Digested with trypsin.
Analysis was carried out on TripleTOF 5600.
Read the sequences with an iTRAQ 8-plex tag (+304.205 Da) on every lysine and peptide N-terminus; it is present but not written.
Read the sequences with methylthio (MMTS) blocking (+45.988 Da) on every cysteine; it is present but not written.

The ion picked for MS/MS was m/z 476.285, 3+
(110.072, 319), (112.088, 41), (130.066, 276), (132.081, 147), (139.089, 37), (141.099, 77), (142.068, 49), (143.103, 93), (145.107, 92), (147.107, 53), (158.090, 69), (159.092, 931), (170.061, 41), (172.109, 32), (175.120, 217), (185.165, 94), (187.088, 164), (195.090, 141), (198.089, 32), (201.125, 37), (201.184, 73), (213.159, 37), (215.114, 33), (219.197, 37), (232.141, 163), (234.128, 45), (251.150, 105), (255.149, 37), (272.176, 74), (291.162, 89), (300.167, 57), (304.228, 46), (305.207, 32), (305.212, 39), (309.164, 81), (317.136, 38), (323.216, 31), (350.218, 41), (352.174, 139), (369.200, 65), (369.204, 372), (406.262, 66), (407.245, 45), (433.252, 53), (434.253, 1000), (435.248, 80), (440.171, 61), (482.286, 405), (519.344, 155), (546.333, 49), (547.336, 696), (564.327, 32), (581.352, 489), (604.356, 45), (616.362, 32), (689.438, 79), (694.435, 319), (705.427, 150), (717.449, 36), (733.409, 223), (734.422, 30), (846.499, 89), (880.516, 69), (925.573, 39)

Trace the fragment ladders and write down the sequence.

Neutral precursor mass: 1425.833 Da, from m/z 476.285 at charge 3+.

y ladder as read from the C-terminus, with water plus a proton (19.018) as the base:
y1 175.120: +156.102 = R
y2 232.141: +57.021 = G
y3 369.200: +137.059 = H
y4 482.286: +113.086 = L/I
y5 581.352: +99.066 = V
y6 694.435: +113.083 = L/I
y7 880.516: +186.081 = W
From the final y ion to the full peptide (MH+): 546.32 = perhaps E + L/I, or N + Q, after taking off the terminal +304.21 (order unknown)

Start at 1.007 (a proton) and follow the b series from the N-terminus:
b1 434.253: +433.246 = E with the terminal +304.21
b2 547.336: +113.083 = L/I
b3 733.409: +186.073 = W
b4 846.499: +113.090 = L/I

Peptide match ELWLVIHGR; calc. mass 1425.840 Da. The mass differences alone cannot distinguish L from I.

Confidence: 0.99
Fragment annotation:
y1 +R: 175.120
y2 +G: 232.141
y3 +H: 369.200
y4 +I: 482.286
y5 +V: 581.352
y6 +L: 694.435
y7 +W: 880.516
b1 +E: 434.253
b2 +L: 547.336
b3 +W: 733.409
b4 +L: 846.499
y1-NH3: 158.090
y2-NH3: 215.114
y3-NH3: 352.174
y5-NH3: 564.327
a1: 406.262
a2: 519.344
a3: 705.427
int(LV-CO): 185.165
int(LV): 213.159
int(IH): 251.150
int(VIH): 350.218
imm(H): 110.072
imm(R-NH3): 112.088
imm(W): 159.092
tag ion: 305.212